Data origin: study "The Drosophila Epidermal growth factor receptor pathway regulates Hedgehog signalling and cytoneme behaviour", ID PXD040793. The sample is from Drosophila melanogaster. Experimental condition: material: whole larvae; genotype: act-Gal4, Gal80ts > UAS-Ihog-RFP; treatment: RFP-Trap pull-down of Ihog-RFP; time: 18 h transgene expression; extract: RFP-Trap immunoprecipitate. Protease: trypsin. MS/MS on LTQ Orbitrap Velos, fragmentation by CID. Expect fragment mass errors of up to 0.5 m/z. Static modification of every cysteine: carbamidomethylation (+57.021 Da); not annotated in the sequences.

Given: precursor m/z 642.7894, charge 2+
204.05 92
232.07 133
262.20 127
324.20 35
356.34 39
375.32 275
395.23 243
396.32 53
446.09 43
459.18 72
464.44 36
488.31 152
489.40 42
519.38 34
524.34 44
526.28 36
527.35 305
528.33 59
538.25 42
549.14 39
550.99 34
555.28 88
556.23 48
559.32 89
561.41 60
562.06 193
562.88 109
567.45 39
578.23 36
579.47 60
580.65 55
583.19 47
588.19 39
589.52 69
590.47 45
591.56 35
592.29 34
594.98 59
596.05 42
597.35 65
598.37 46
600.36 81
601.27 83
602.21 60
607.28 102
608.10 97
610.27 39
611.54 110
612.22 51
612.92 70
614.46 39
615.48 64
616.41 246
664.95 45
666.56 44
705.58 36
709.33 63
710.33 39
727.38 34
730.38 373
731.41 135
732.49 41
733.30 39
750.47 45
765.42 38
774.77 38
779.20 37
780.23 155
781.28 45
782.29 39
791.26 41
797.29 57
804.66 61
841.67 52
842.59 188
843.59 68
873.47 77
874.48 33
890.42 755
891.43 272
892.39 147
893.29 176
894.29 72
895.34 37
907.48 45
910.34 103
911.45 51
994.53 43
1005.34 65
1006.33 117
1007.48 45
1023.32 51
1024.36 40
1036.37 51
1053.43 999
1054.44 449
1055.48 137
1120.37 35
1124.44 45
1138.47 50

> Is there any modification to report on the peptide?
No, there is none to report.

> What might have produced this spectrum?
CAYCNGAILDK
Conf.: confident, 99%

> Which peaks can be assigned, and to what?
204.05 -> a2; 232.07 -> b2; 262.20 -> y2; 375.32 -> y3; 395.23 -> b3; 396.32 -> b3 iso1; 488.31 -> y4; 489.40 -> y4 iso1; 527.35 -> y9++; 555.28 -> b4; 559.32 -> y5; 616.41 -> y6; 730.38 -> y7; 731.41 -> y7 iso1; 779.20 -> b7-H2O; 780.23 -> b7-NH3; 781.28 -> b7-NH3 iso1; 797.29 -> b7; 890.42 -> y8; 891.43 -> y8 iso1; 893.29 -> b8-NH3; 894.29 -> b8-NH3 iso1; 910.34 -> b8; 911.45 -> b8 iso1; 1005.34 -> b9-H2O; 1006.33 -> b9-NH3; 1007.48 -> b9-NH3 iso1; 1053.43 -> y9; 1054.44 -> y9 iso1; 1120.37 -> b10-H2O; 1138.47 -> b10